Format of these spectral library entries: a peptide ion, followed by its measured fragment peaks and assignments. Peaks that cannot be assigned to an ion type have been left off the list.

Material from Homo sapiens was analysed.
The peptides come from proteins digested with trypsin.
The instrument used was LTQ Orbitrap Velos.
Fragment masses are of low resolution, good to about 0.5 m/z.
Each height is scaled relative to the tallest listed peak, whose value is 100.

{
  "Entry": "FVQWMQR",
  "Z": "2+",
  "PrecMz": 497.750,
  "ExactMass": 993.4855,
  "Mz": [175.03,219.02,247.00,303.09,374.57,375.14,376.12,434.14,435.02,488.99,533.22,561.24,562.21,620.18,621.14,692.18,693.03,748.22,749.18,820.25,821.18,847.27],
  "ab": [5,30,35,12,46,57,6,16,3,43,3,9,3,62,14,9,3,100,35,13,4,2],
  "assignment": ["y1","a2","b2","y2","y5++","b3","b3 iso1","y3","y3 iso1","prec-H2O++","a4","b4","b4 iso1","y4","y4 iso1","b5","b5 iso1","y5","y5 iso1","b6","b6 iso1","y6"]
}
Match confidence: 0.99